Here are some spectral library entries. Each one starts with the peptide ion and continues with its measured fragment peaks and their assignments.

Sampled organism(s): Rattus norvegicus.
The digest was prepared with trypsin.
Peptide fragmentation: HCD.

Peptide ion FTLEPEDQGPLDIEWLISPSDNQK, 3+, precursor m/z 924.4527
120.081,"0.034" [imm F]
130.065,"0.080"
132.081,"0.045"
147.113,"0.043" [y1]
159.092,"0.850" [imm W]
201.123,"0.046" [int. IS]
243.134,"0.086" [int. LE]
249.124,"0.064" [b2]
272.176,"0.067" [int. WL-28]
300.172,"0.062" [int. WL]
316.130,"0.052" [int. EW]
344.197,"0.126" [b3-18]
344.667,"0.045" [y6^2]
358.161,"0.037" [int. DIE]
362.207,"0.038" [b3]
389.215,"0.054" [y3]
429.214,"0.040" [int. IEW]
463.255,"0.064" [a4]
473.240,"0.036" [b4-18]
491.251,"0.359" [b4]
504.241,"0.035" [y4]
568.297,"0.039" [int. PLDIE]
591.273,"0.051" [y5]
625.317,"0.039"
671.302,"0.058" [y6-17]
671.818,"0.063"
672.315,"0.076"
688.326,"0.722" [y6]
717.344,"0.039" [b6]
728.362,"0.067"
728.853,"0.049"
757.335,"0.032"
758.336,"0.040" [y7-17]
775.358,"1.000" [y7]
792.875,"0.057"
832.371,"0.034" [b7]
852.369,"0.162"
872.420,"0.020"
885.911,"0.047"
888.443,"0.789" [y8]
942.422,"0.022" [b8-18]
960.432,"0.101" [b8]
965.451,"0.054"
966.471,"0.022"
1001.528,"0.250" [y9]
1017.448,"0.062" [b9]
1094.505,"0.133"
1141.046,"0.020" [y20^2]
1141.543,"0.057"
1187.608,"0.134" [y10]
1227.605,"0.065"
1228.578,"0.044"
1280.563,"0.051"
1316.659,"0.080" [y11]
1342.619,"0.158" [b12]
1343.642,"0.109"
1344.612,"0.035"
1455.678,"0.041"
1456.681,"0.043"
1566.739,"0.021" [b14-18]
1584.753,"0.252" [b14]
1585.750,"0.290" [b14 iso1]
1587.713,"0.036"
1771.790,"0.041"
ID confidence: high, 99%

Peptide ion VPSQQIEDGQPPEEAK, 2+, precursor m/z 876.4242
129.103,"0.030" [y1-18]
147.114,"0.042" [y1]
169.135,"0.083" [a2]
178.055,"0.034"
197.130,"0.077" [b2]
218.152,"0.125" [y2]
279.135,"0.034"
313.154,"0.039" [int. PSQ]
329.186,"0.061" [y3-18]
347.195,"0.043" [y3]
409.039,"0.038"
412.224,"0.090" [b4]
441.212,"0.069" [int. PSQQ]
444.260,"0.037"
445.012,"0.520"
445.120,"0.268"
445.239,"0.363"
453.202,"0.087" [int. PPEE]
501.236,"0.032"
524.241,"0.031" [int. PPEEA]
540.282,"0.134" [b5]
554.301,"0.033"
563.251,"0.035"
573.291,"0.079" [y5]
614.236,"0.039"
623.840,"0.029"
625.358,"0.029"
642.296,"0.337"
652.335,"0.102" [y6-18]
653.360,"0.084" [b6]
658.263,"0.033"
665.763,"0.029"
666.263,"0.082"
670.345,"1.000" [y6]
683.337,"0.029" [int. PSQQIE]
699.315,"0.079"
782.403,"0.031" [b7]
798.371,"0.032"
818.389,"0.074" [y15-17^2]
819.377,"0.031"
826.897,"0.312" [y15^2]
844.371,"0.029"
854.383,"0.032"
855.429,"0.210" [y8]
859.408,"0.032"
867.433,"0.031" [precursor-18^2]
867.931,"0.171" [precursor-17^2]
868.418,"0.151"
874.464,"0.162"
897.434,"0.087" [b8]
970.450,"0.079" [y9]
971.469,"0.112"
983.450,"0.111"
1010.486,"0.030"
1064.505,"0.033" [b10-18]
1065.486,"0.072" [b10-17]
1082.518,"0.383" [b10]
1087.538,"0.084"
1099.503,"0.266" [y10]
1109.538,"0.042"
1212.580,"0.102" [y11]
1340.622,"0.069" [y12]
1555.740,"0.029" [y14]
1556.723,"0.080"
ID confidence: high, 99%

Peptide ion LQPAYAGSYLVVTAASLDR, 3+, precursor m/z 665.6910
113.060,"0.065"
120.081,"0.159"
123.042,"0.074"
130.065,"0.165"
131.118,"0.310"
136.076,"0.445" [imm Y]
143.118,"0.332"
169.086,"0.065"
169.099,"0.061" [int. PA]
169.133,"0.066"
171.113,"0.215"
175.119,"0.200" [y1]
185.165,"0.185"
197.129,"0.079"
201.123,"0.083" [int. VT]
225.124,"0.192" [b2-17]
228.134,"0.076"
242.150,"1.000" [b2]
243.109,"0.125"
244.093,"0.152"
261.119,"0.196"
261.157,"0.059"
332.160,"0.071" [int. PAY]
355.070,"0.177"
359.029,"0.485"
429.090,"0.360"
467.228,"0.071"
490.263,"0.379" [y4]
502.962,"0.298"
503.296,"0.357"
519.251,"0.061"
526.640,"0.076"
526.974,"0.163"
560.280,"0.131"
561.301,"0.630" [y5]
585.363,"0.081"
632.337,"0.679" [y6]
647.293,"0.072"
667.341,"0.071"
667.621,"0.074"
667.958,"0.141"
697.386,"0.062"
710.308,"0.069"
733.383,"0.972" [y7]
753.938,"0.417"
754.439,"0.420"
770.378,"0.075" [b8-18]
788.396,"0.073" [b8]
789.449,"0.160"
790.456,"0.161"
805.397,"0.073"
822.419,"0.061"
823.401,"0.303"
831.421,"0.136"
832.450,"0.874" [y8]
844.452,"0.166"
877.953,"0.130"
922.472,"0.275"
931.521,"0.440" [y9]
933.432,"0.068"
951.454,"0.180" [b9]
975.490,"0.082"
1064.537,"0.132" [b10]
1104.562,"0.076"
ID confidence: high, 99%

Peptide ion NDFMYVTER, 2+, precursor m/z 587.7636
104.053,"0.111" [imm M]
120.081,"0.451" [imm F]
129.103,"0.031"
136.076,"0.079" [imm Y]
143.045,"0.025"
157.062,"0.029"
172.116,"0.061"
175.119,"0.115" [y1]
184.072,"0.173"
185.056,"0.070"
185.165,"0.084"
202.083,"0.270" [a2]
212.067,"0.029" [b2-18]
213.051,"0.055" [b2-17]
213.160,"0.052"
217.137,"0.393"
230.078,"0.626" [b2]
235.109,"0.054" [int. DF-28]
245.133,"0.067"
251.122,"0.082"
263.103,"0.021" [int. DF]
277.155,"0.023"
304.163,"0.028" [y2]
318.110,"0.027"
342.107,"0.024"
343.091,"0.023"
349.151,"0.055" [a3]
359.136,"0.024" [b3-18]
360.118,"0.080" [b3-17]
360.160,"0.222"
377.146,"0.802" [b3]
405.210,"0.255" [y3]
414.176,"0.031"
415.202,"0.022"
433.215,"0.045"
445.120,"0.232"
445.241,"0.156"
445.572,"0.075"
474.908,"0.084"
475.243,"0.045"
491.205,"0.022"
504.280,"0.451" [y4]
508.189,"0.068" [b4]
535.736,"0.080"
556.936,"0.025"
557.266,"0.053"
566.268,"0.022"
571.609,"0.084"
571.943,"0.107"
572.275,"0.098"
575.291,"0.319"
586.076,"0.029"
663.333,"0.022"
667.342,"1.000" [y5]
688.377,"0.170"
711.855,"0.053"
798.383,"0.732" [y6]
819.415,"0.117"
934.443,"0.456"
945.453,"0.551" [y7]
962.523,"0.104"
1047.524,"0.030"
1060.475,"0.051" [y8]
1070.467,"0.126"
ID confidence: high, 99%